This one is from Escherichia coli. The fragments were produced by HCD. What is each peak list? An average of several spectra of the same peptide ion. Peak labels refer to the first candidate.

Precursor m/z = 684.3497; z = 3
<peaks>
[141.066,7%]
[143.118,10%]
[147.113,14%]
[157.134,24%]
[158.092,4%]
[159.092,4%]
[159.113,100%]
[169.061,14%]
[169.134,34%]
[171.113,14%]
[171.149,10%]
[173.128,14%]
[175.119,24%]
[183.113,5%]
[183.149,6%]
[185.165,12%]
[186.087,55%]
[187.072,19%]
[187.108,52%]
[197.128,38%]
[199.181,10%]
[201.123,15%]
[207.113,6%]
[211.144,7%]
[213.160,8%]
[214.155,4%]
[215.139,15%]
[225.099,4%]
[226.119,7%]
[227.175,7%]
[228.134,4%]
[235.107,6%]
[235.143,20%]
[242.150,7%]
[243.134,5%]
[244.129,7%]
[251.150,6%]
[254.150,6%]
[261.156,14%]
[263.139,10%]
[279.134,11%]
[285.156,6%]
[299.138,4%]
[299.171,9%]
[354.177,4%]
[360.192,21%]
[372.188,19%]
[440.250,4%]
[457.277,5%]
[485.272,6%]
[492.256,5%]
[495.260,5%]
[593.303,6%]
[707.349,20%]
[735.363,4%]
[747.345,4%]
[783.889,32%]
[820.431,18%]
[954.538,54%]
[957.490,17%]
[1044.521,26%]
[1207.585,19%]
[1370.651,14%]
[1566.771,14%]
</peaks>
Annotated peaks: 279.134 = y2 | 492.256 = y4 | 593.303 = y5 | 707.349 = y6 | 354.177 = y6++ | 820.431 = y7 | 957.490 = y8 | 1044.521 = y9 | 1207.585 = y10 | 1370.651 = y11 | 735.363 = y12++ | 1566.771 = y13 | 783.889 = y13++ | 187.108 = b2 | 244.129 = b3 | 372.188 = b4 | 485.272 = b5 | 226.119 = b3-H2O | 159.113 = a2 | 457.277 = a5 | 285.156 = internal VGQ | 299.171 = internal GQI | 360.192 = internal PVY | 747.345 = internal PVYYSH
Peptide call: SVGQIPVYYSHLNTGRPY, 99%
PTMs: none; Formula: C94H139N25O27; Matched intensity: 45%; Cleavages seen: 14 of 17; Source protein: Periplasmic beta-glucosidase (bglX, P33363); Residues: 602-619; Taxon: Escherichia coli; Stretches of unproven order: S1-V2, G15-R16, P17-Y18